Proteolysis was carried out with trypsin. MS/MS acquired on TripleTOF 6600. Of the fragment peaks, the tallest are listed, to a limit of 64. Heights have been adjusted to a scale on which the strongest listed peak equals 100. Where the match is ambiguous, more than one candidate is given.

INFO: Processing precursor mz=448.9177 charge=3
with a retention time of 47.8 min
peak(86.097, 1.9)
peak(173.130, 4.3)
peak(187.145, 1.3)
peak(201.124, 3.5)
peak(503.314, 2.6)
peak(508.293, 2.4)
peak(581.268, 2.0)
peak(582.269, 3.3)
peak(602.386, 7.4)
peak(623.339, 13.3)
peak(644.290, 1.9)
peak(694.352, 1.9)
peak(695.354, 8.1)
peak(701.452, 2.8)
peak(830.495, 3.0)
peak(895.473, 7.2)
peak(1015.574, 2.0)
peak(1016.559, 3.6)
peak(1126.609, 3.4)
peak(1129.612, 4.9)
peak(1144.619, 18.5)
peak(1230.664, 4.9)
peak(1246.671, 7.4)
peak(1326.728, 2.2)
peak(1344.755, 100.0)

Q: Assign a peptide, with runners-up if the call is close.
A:
#1 VTEGQEVVDKIK (very strong, 99%)

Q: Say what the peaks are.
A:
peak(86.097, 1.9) [immonium L/I]
peak(173.130, 4.3) [a2]
peak(187.145, 1.3) [unknown]
peak(201.124, 3.5) [b2]
peak(503.314, 2.6) [y4]
peak(508.293, 2.4) [y9(2+)]
peak(581.268, 2.0) [unknown]
peak(582.269, 3.3) [unknown]
peak(602.386, 7.4) [y5]
peak(623.339, 13.3) [y11(2+)]
peak(644.290, 1.9) [b6]
peak(694.352, 1.9) [unknown]
peak(695.354, 8.1) [unknown]
peak(701.452, 2.8) [y6]
peak(830.495, 3.0) [y7]
peak(895.473, 7.2) [unknown]
peak(1015.574, 2.0) [y9]
peak(1016.559, 3.6) [unknown]
peak(1126.609, 3.4) [y10-18]
peak(1129.612, 4.9) [unknown]
peak(1144.619, 18.5) [y10]
peak(1230.664, 4.9) [unknown]
peak(1246.671, 7.4) [unknown]
peak(1326.728, 2.2) [unknown]
peak(1344.755, 100.0) [unknown]

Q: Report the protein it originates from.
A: Peptidyl-prolyl cis-trans isomerase (PS683_03599, A0A5E6QNQ9), residues 129 to 140.

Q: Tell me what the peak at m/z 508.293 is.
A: At m/z 508.293: y9(2+), corresponding to the last 9 residues (GQEVVDKIK), charge 2+.

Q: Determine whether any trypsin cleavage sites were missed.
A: 1, located after K10.

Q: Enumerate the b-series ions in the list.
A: b2 and b6.